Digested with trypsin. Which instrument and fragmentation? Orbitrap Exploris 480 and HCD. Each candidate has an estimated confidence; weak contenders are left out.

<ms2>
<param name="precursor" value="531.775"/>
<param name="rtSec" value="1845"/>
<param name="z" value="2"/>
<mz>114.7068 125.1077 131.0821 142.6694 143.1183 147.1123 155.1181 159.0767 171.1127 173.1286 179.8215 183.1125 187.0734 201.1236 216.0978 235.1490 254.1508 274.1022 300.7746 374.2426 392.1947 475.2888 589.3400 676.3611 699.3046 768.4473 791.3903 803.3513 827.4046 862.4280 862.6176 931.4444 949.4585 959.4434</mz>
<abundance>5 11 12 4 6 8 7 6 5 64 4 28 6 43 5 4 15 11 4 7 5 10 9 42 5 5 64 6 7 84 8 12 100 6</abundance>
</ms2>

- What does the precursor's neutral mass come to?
  Applying (m/z − 1.00728) × 2 yields 1061.535 Da.

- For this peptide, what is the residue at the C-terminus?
  Lysine, written K.

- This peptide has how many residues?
  10 residues long.

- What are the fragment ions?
  131.0821 is int. SA-CO, 147.1123 is y1, 159.0767 is int. SA, 173.1286 is a2, 183.1125 is b2-H2O, 187.0734 is int. AD, 201.1236 is b2, 216.0978 is int. NT, 254.1508 is b3-H2O, 274.1022 is int. SAD, 374.2426 is y3, 475.2888 is y4, 589.3400 is y5, 676.3611 is y6, 791.3903 is y7, 803.3513 is b8, 862.4280 is y8, 931.4444 is y9-H2O, 949.4585 is y9

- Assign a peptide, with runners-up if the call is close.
  LSADSNTNLK (firm)

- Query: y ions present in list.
  y1, y3, y4, y5, y6, y7, y8 and y9.